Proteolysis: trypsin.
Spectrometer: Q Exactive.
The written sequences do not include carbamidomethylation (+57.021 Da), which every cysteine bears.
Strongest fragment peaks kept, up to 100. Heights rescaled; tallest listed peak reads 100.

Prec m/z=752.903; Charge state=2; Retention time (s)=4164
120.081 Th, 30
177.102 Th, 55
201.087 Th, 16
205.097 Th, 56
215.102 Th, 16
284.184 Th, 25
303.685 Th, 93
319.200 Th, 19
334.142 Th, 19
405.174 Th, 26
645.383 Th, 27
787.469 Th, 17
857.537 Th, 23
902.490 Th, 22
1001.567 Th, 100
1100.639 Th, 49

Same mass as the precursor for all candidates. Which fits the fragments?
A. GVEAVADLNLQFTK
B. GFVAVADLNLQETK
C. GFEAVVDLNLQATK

GFEAVVDLNLQATK, labeled C.

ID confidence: 0.99
Fragment assignments: 319.200 (y3), 787.469 (y7), 902.490 (y8), 1001.567 (y9), 1100.639 (y10), 205.097 (b2), 334.142 (b3), 405.174 (b4), 177.102 (a2), 201.087 (EA internal), 215.102 (VD internal), 120.081 (immonium F)